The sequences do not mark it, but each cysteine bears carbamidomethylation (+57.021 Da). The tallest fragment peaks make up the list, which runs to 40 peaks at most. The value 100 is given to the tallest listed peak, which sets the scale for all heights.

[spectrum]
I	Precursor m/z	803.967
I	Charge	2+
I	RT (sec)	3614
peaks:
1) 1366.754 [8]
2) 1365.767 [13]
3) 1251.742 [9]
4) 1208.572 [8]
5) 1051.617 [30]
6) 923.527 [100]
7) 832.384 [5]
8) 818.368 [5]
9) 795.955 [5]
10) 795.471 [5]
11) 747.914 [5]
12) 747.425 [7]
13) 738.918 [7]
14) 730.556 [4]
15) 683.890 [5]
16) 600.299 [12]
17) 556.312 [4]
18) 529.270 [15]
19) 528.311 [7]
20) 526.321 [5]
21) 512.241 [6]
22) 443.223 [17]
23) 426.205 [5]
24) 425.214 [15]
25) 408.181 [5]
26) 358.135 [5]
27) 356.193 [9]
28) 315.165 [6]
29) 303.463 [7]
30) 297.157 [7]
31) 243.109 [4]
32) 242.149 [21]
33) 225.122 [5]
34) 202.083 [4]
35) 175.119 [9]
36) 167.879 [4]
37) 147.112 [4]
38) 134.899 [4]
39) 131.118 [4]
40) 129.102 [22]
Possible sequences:
1. IQNSIKPLLAPQER 99%
Mods: none | Formula: C71H123N21O21 | Theoretical neutral mass: 1605.9202 Da | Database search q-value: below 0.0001 | Taxon: Bacillus atrophaeus | Observed mass: 1605.919 Da | Order not fixed by the main ion series: P7-L9, P11-E13
Fragment annotation: 175.119 y_1 | 202.083 int NS | 225.122 b_2-NH3 | 242.149 b_2 | 243.109 int QN | 297.157 int APQ | 315.165 int NSI | 356.193 b_3 | 425.214 b_4-H2O | 426.205 b_4-NH3 | 443.223 b_4 | 512.241 y_4-NH3 | 526.321 y_9++ | 528.311 a_5 | 529.270 y_4 | 556.312 b_5 | 600.299 y_5 | 738.918 y_13-NH3++ | 747.425 y_13++ | 923.527 y_8 | 1051.617 y_9 | 1251.742 y_11 | 1365.767 y_12

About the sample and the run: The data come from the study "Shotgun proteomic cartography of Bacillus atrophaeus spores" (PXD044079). Origin (species): Bacillus atrophaeus ATCC 9372. Sample conditions: strain: ATCC 9372; material: spores; extract: SDS-PAGE single band, trypsin digest. Enzyme used for proteolysis: trypsin. Instrument of acquisition: Q Exactive HF.